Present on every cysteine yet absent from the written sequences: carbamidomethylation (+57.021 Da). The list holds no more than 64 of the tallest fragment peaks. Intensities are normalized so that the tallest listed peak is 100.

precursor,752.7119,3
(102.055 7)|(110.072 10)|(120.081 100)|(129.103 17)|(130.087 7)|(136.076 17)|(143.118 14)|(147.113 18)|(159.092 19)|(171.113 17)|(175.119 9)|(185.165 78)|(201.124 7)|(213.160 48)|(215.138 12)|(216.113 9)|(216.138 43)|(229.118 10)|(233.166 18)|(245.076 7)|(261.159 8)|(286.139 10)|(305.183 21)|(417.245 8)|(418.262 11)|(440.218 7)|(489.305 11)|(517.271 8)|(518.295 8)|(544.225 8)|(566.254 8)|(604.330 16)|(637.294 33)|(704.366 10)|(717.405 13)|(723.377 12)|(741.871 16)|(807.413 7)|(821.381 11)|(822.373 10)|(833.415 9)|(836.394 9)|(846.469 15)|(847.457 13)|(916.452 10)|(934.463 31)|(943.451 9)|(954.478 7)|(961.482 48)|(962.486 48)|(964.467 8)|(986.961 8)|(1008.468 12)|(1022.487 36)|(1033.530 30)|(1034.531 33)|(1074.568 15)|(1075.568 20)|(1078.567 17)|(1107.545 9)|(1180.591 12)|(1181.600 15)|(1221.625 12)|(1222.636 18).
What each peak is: 147.11 y1+, 417.25 y4+, 518.30 y5+, 704.37 y6+, 833.42 y7+, 566.25 y9++, 836.39 y14++, 943.45 y16++, 986.96 y17++, 1022.49 y18++, 213.16 b2+, 129.10 y1-H2O+, 130.09 y1-NH3+, 185.17 a2+, 102.06 immonium E, 120.08 immonium F, 159.09 immonium W
Interpretation: IVASTLSNPELFEEWTGNVK + a sodium ion in place of a proton (+21.982 Da) (site open) (highly likely, 90%)
Protein: Aspartate aminotransferase, cytoplasmic (GOT1, P17174)
Location: 306-325
Observed mass: 2255.114 Da

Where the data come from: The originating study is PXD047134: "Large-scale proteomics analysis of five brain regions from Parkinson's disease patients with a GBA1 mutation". The sample was obtained from Homo sapiens. The sample: material: brain tissue; clinical group: idiopathic Parkinson's disease. The enzyme used for digestion was trypsin. These are HCD spectra acquired on Q Exactive HF.